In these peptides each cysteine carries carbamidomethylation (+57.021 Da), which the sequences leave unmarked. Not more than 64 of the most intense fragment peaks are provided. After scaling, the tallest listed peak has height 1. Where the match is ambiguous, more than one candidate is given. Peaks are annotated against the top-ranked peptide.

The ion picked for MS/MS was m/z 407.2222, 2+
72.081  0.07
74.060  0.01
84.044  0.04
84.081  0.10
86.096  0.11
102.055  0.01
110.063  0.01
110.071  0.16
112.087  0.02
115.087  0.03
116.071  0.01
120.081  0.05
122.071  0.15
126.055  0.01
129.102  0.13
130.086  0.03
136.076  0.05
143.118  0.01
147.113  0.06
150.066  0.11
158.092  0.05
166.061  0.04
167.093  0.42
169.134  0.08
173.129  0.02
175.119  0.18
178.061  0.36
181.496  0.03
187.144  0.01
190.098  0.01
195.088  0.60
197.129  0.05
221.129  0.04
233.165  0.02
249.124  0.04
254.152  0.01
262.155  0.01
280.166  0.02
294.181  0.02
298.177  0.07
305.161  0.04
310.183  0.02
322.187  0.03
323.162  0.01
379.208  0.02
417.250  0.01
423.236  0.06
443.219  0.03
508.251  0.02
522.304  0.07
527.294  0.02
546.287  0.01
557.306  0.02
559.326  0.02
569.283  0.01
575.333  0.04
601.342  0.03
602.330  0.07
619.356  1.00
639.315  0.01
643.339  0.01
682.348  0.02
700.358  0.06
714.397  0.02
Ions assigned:
175.119	y1+
322.187	y2+
423.236	y3+
522.304	y4+
619.356	y5+
310.183	y5++
195.088	b2+
158.092	y1-NH3+
305.161	y2-NH3+
601.342	y5-H2O+
602.330	y5-NH3+
167.093	a2+
169.134	internal PV-CO
197.129	internal PV
221.129	internal TF-CO
249.124	internal TF
280.166	internal PVT-H2O
298.177	internal PVT
72.081	immonium V
74.060	immonium T
110.071	immonium H
112.087	immonium R-NH3
120.081	immonium F
Interpretation: GHPVTFR
Confidence: very high
Modified residues: none
Mass error: +0.6 ppm
Bonds covered: 5 of 6
Protein match: cysteine desulfurase (TGME49_211090, A0A125YX27)
Position in protein: 280-286
Organism: Toxoplasma gondii

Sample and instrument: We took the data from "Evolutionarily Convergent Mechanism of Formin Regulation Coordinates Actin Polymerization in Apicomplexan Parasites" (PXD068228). The sample originates from Toxoplasma gondii ME49. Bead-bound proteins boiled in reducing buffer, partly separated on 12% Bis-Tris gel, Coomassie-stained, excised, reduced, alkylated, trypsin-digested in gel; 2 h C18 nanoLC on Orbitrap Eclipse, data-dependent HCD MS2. Experimental condition: strain: ME49; extract: in-gel tryptic digest. The sample was digested using trypsin. Acquired on Orbitrap Eclipse.